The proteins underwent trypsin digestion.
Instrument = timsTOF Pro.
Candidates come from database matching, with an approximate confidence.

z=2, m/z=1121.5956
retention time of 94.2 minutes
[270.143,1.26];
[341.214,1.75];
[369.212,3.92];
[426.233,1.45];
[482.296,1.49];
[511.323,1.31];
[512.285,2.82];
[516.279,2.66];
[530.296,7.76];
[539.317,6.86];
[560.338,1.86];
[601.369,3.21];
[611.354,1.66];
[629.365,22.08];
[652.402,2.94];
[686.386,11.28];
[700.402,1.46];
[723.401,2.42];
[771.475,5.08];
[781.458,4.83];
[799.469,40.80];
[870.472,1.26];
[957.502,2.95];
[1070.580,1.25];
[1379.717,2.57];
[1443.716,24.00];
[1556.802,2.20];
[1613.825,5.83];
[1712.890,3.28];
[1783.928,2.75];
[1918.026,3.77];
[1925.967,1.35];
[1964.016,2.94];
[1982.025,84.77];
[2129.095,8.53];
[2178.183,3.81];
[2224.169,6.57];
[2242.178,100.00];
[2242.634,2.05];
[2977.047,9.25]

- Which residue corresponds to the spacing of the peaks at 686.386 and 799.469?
  The distance between the peaks is 113.083, which fits the residue mass of leucine or isoleucine (L/I), 113.084.

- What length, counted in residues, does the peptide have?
  Its length is 21 residues.

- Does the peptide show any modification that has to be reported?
  Yes, report oxidation on M10.

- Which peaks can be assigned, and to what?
  560.338 -> y6 | 723.401 -> y7 +Y | 870.472 -> y8 +F | 957.502 -> y9 +S | 1070.580 -> y10 +L | 1443.716 -> y13 +PM(ox)E | 1556.802 -> y14 +L | 1613.825 -> y15 +G | 1712.890 -> y16 +V | 1982.025 -> y19 +PTA | 2129.095 -> y20 +F | 530.296 -> b5 | 629.365 -> b6 +V | 686.386 -> b7 +G | 799.469 -> b8 +L | 1925.967 -> b18 | 1379.717 -> y13-CH4SO | 1918.026 -> y19-CH4SO | 1964.016 -> y19-H2O | 512.285 -> b5-H2O | 611.354 -> b6-H2O | 781.458 -> b8-H2O | 601.369 -> a6 | 771.475 -> a8 | 2242.178 -> p | 270.143 -> internal PTA | 369.212 -> internal PTAV | 426.233 -> internal PTAVG | 539.317 -> internal PTAVGL

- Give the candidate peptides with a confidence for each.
  IFPTAVGLPM(ox)ELSFYTAAVAK
Certainty: 0.99

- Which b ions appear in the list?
  b5, b6, b7, b8 and b18.

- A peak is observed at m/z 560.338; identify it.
  m/z 560.338: y6, the last 6 residues (TAAVAK), charge 1+.

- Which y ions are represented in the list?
  y6, y7, y8, y9, y10, y13, y14, y15, y16, y19 and y20.